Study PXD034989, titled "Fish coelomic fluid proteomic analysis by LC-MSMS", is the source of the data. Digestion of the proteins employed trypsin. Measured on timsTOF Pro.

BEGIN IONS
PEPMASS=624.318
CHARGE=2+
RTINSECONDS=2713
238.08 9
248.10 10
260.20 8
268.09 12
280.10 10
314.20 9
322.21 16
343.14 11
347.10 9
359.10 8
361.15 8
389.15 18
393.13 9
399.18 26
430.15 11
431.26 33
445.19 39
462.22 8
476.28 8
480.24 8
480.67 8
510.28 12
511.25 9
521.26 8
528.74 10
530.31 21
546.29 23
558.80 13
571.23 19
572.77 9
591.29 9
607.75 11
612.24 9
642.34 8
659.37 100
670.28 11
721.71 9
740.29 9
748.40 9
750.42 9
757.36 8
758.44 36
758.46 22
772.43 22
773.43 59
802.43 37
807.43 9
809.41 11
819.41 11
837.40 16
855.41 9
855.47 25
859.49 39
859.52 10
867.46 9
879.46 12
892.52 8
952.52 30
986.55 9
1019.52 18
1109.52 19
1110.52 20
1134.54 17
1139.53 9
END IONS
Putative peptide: LDC[Carbamidomethyl]TVIDGNLK
Probability: 99%
Lower-ranked matches: -
PTMs: carbamidomethylation on C3; Cleavages seen: 8 of 10; Measured neutral mass: 1246.621 Da
Peak identities:
260.20	y2
431.26	y4
546.29	y5
659.37	y6
758.44	y7
859.49	y8
1019.52	y9
1134.54	y10
389.15	b3
642.34	y6-NH3
361.15	a3